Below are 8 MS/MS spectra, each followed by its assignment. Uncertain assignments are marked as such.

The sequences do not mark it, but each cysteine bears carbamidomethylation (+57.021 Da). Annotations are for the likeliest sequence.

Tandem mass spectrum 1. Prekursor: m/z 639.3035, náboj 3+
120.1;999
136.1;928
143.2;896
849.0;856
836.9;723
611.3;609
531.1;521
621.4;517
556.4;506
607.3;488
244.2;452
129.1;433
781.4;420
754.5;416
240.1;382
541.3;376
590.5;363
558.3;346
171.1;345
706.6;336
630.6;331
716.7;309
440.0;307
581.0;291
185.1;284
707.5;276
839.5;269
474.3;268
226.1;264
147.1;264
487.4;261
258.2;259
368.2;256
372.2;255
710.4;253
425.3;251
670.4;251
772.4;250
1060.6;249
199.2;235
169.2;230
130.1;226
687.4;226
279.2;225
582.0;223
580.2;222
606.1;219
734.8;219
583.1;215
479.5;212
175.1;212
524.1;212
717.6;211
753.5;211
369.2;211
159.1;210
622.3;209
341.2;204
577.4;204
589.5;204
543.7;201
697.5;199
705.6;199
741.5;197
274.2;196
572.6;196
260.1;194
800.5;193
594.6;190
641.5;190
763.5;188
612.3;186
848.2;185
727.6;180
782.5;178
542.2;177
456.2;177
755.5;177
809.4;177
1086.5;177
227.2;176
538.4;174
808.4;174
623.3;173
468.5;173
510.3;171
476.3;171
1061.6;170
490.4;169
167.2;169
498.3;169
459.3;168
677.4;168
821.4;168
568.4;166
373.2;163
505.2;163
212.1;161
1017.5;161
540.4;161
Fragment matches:
147.1,y1
372.2,y3
459.3,y4
556.4,y5
781.4,y7
440.0,y8 2+
129.1,y1-H2O
240.1,b2-H2O
368.2,b3-H2O
258.2,b2 or y2-NH3
159.1,imm. W
782.5,y7 iso1
Proposed peptide: EQQSWVIS[+79.9663]PPQPSPQK
Confidence: 65%
Other candidates: EQQSWVIS[+79.9663]PPQPSQPK 30%
The order of two neighbouring residues is in doubt.

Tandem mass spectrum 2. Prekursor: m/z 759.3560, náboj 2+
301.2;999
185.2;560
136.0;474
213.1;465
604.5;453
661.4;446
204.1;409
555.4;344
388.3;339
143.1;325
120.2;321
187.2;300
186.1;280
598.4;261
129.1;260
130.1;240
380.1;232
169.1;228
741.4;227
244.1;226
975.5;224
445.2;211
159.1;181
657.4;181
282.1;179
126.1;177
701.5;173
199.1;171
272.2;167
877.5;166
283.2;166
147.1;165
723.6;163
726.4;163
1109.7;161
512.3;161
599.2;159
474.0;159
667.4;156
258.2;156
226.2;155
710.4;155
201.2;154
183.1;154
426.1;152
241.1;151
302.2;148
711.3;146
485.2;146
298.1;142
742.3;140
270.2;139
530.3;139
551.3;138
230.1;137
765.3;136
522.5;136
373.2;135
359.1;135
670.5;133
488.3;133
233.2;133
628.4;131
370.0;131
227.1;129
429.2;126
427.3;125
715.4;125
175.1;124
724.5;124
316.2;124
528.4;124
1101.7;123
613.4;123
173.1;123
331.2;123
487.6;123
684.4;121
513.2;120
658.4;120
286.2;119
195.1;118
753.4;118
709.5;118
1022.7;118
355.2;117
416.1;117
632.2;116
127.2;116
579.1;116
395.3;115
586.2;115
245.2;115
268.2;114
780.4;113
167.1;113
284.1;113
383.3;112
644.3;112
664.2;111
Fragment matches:
147.1,y1
204.1,y2
301.2,y3
388.3,y4
598.4,y6
765.3,y7
975.5,y9
488.3,y9 2+
213.1,b2
753.4,b6
129.1,y1-H2O
187.2,y2-NH3
667.4,y7-H3PO4
780.4,y8-H3PO4
877.5,y9-H3PO4
604.5,y11-H3PO4 2+
195.1,b2-H2O
185.2,a2
136.0,imm. Y
Proposed peptide: VLYS[+79.9663]PIS[+79.9663]PLSPGK
Confidence: 95%

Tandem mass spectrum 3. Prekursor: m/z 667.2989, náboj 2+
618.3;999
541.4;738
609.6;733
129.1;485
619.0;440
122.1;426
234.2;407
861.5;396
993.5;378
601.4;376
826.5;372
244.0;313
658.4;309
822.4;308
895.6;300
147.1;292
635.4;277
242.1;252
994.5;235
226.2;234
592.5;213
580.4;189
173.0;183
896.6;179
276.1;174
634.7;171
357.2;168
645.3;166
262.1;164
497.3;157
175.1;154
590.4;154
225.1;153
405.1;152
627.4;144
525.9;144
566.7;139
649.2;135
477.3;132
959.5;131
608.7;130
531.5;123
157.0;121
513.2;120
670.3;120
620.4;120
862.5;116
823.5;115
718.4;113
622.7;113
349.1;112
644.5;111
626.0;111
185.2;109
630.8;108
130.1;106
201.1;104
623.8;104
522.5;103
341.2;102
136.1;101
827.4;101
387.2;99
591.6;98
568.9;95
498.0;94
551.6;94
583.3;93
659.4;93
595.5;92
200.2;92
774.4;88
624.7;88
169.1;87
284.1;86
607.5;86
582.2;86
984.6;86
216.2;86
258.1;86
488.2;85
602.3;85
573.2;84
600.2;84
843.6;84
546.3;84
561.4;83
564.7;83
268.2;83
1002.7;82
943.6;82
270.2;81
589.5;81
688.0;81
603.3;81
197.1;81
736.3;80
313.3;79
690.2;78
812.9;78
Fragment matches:
349.1,y3
477.3,y4
592.5,y5
959.5,y8
580.4,y10 2+
175.1,b2
262.1,b3
129.1,y1-H2O
774.4,y7-H3PO4
861.5,y8-H3PO4
157.0,b2-H2O
244.0,b3-H2O
357.2,b4-H2O
147.1,y1 or a2
234.2,y2 or a3
618.3,parent-H3PO4 2+
658.4,parent-H2O 2+
862.5,y8-H3PO4 iso1
Proposed peptide: SSSISS[+79.9663]IDKDSK
Confidence: 70%
Other candidates: SSSIS[+79.9663]SIDKDSK 25%
These differ only in where the modification sits.

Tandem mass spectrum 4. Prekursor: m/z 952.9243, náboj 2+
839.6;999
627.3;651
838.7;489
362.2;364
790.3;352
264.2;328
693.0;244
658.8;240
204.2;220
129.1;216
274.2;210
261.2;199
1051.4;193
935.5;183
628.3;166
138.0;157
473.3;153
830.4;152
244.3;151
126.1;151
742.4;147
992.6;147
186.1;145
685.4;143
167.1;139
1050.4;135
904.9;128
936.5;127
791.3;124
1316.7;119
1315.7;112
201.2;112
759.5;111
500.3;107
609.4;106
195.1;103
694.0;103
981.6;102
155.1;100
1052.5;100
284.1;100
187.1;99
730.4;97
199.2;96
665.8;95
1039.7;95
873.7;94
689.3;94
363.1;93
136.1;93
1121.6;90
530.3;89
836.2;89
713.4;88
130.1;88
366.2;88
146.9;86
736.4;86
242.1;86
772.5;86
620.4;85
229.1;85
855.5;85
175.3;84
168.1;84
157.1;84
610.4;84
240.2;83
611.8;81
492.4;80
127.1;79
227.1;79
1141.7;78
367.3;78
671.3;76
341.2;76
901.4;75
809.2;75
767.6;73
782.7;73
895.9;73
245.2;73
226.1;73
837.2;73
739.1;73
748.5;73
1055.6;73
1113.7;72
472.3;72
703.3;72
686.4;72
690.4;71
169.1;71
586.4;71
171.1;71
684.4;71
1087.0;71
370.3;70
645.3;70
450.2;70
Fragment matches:
204.2,y2
261.2,y3
473.3,y5
530.3,y6
627.3,y7
935.5,y10
992.6,y11
1121.6,y12
1315.7,y14
838.7,y17 2+
229.1,b2
129.1,y1-H2O
186.1,y2-H2O
609.4,y7-H2O
492.4,b5-H3PO4
201.2,a2
790.3,y16 2+ or y17-H3PO4 2+
628.3,y7 iso1
936.5,y10 iso1
Proposed peptide: VEPPS[+79.9663]PPEGPPNPGPDGGK
Confidence: 99%

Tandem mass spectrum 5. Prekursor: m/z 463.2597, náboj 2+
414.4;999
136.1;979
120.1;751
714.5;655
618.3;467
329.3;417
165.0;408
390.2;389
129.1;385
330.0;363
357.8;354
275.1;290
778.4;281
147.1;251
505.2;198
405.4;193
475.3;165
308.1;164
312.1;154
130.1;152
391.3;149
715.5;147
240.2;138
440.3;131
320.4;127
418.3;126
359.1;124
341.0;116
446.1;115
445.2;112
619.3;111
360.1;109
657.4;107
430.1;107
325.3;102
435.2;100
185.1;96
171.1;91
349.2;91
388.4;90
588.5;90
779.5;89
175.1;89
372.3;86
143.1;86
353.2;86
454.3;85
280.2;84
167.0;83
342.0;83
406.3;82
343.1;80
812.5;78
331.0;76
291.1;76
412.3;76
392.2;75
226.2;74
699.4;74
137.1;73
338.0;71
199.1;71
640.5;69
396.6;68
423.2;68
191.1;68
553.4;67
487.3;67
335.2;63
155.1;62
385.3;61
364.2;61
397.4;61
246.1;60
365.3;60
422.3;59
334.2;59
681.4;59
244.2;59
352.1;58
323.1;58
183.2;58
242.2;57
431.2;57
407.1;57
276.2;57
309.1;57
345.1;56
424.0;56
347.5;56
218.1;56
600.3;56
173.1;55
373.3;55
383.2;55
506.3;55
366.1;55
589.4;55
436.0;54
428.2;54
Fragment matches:
147.1,y1
275.1,y2
388.4,y3
475.3,y4
588.5,y5
812.5,y7
171.1,b2
338.0,b3
390.2,b7 2+
129.1,y1-H2O
657.4,y6-H3PO4
329.3,y6-H3PO4 2+
714.5,y7-H3PO4
357.8,y7-H3PO4 2+
240.2,b3-H3PO4
353.2,b4-H3PO4
440.3,b5-H3PO4
553.4,b6-H3PO4
681.4,b7-H3PO4
143.1,a2
414.4,parent-H3PO4 2+
454.3,parent-H2O 2+
715.5,y7-H3PO4 iso1
Proposed peptide: LGS[+79.9663]LSLKK
Confidence: 99%

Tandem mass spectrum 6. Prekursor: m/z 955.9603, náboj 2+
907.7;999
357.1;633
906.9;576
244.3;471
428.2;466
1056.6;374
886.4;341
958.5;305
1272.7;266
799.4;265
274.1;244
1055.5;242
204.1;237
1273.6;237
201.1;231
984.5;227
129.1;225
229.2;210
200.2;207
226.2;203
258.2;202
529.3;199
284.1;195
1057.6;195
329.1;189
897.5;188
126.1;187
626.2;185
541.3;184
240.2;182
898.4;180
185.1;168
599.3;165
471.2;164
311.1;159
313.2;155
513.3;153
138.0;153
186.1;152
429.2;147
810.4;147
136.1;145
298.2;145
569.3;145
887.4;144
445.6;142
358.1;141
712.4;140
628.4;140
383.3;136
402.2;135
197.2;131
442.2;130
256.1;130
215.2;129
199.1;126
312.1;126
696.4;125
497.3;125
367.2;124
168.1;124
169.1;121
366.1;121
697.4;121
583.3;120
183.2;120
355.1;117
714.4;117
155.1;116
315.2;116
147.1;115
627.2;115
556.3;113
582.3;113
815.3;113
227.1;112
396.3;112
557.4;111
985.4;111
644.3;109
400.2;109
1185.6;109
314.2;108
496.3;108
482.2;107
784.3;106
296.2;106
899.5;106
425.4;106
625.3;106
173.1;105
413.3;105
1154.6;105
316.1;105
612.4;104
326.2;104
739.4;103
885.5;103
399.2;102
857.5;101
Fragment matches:
147.1,y1
244.3,y2
315.2,y3
402.2,y4
569.3,y5
697.4,y6
810.4,y7
897.5,y8
984.5,y9
1055.5,y10
1154.6,y11
229.2,b2
357.1,b3
428.2,b4
541.3,b5
628.4,b6
129.1,y1-H2O
226.2,y2-H2O
298.2,y3-NH3
471.2,y5-H3PO4
599.3,y6-H3PO4
712.4,y7-H3PO4
799.4,y8-H3PO4
886.4,y9-H3PO4
1056.6,y11-H3PO4
1185.6,y12-H3PO4
1272.7,y13-H3PO4
739.4,b7-H2O
201.1,a2
400.2,a4
906.9,parent-H3PO4 2+
358.1,b3 iso1
429.2,b4 iso1
887.4,y9-H3PO4 iso1
985.4,y9 iso1
1057.6,y11-H3PO4 iso1
1273.6,y13-H3PO4 iso1
Proposed peptide: VEQALSEVASSLQS[+79.9663]SAPK
Confidence: 70%
Other candidates: VEQALSEVASSLQSS[+79.9663]APK 25%
These differ only in where the modification sits.

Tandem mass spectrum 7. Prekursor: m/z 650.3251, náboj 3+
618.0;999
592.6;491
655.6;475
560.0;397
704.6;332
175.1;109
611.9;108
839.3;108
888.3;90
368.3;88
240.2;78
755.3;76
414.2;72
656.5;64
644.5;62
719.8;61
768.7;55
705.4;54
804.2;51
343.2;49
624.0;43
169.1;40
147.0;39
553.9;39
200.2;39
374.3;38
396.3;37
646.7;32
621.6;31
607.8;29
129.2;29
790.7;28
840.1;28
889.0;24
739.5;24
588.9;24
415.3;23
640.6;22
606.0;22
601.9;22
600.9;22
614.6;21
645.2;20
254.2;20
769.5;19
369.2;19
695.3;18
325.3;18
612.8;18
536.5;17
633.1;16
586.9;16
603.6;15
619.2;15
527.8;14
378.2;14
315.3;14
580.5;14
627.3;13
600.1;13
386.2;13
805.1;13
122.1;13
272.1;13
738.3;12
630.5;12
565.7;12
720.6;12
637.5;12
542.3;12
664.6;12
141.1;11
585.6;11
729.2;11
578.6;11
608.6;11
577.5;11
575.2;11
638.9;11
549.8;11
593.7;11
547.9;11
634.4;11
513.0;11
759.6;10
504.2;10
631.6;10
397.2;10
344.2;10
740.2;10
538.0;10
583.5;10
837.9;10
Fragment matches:
374.3,y3
704.6,y13 2+
343.2,b4
414.2,b5
790.7,y16-H3PO4 2+
739.5,b16-H3PO4 2+
147.0,a2
175.1,y1 or b2
592.6,y17 3+ or b18 3+
655.6,y13-H3PO4 2+ or y12 2+
888.3,y17 2+ or b18 2+
618.0,parent-H3PO4 3+
415.3,b5 iso1
Proposed peptide: SSPAAKPGST[+79.9663]PSRPSSAKR
Confidence: 35%
Other candidates: SSPAAKPGSTPS[+79.9663]RPSSAKR 30%; SSPAAKPGSTPSRPSS[+79.9663]AKR 20%; SSPAAKPGSTPSRPS[+79.9663]SAKR 10%
These differ only in where the modification sits.

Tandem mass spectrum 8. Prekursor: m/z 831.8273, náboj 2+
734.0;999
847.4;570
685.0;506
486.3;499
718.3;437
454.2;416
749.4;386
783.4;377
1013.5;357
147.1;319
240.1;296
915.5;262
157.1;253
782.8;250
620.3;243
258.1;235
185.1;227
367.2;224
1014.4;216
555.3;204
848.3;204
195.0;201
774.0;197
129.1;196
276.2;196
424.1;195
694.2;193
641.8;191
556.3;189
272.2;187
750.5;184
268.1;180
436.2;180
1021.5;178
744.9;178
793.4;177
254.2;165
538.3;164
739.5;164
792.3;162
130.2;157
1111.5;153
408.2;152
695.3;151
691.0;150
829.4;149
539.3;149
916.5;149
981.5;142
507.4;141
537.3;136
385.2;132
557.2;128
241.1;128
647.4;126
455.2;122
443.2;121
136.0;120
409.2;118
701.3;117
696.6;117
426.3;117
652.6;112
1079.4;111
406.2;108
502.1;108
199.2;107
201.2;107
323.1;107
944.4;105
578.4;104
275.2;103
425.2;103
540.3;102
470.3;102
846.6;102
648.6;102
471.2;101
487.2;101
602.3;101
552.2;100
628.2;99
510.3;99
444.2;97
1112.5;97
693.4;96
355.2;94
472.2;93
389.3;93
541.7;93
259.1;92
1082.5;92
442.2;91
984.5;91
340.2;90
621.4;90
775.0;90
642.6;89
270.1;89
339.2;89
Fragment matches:
147.1,y1
276.2,y2
389.3,y3
486.3,y4
847.4,y7
1014.4,y8
1111.5,y9
185.1,b2
272.2,b3
385.2,b4
552.2,b5
129.1,y1-H2O
258.1,y2-H2O
555.3,y5-H3PO4
749.4,y7-H3PO4
1013.5,y9-H3PO4
254.2,b3-H2O
367.2,b4-H2O
454.2,b5-H3PO4
718.3,b7-H3PO4
1079.4,b10-H3PO4
157.1,a2
455.2,b5-H3PO4 iso1
487.2,y4 iso1
848.3,y7 iso1
1112.5,y9 iso1
Proposed peptide: SPSLS[+79.9663]PS[+79.9663]PPS[+79.9663]PLEK
Confidence: 99%

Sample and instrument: The sample was prepared from Homo sapiens. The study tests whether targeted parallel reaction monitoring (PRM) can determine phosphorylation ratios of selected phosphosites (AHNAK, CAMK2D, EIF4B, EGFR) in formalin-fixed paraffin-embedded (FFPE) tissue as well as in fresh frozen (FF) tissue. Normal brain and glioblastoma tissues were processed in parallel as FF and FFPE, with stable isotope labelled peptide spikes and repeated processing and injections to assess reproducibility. MS instrument: Orbitrap Fusion Lumos. MS2 resolution: low (0.5 m/z tolerance).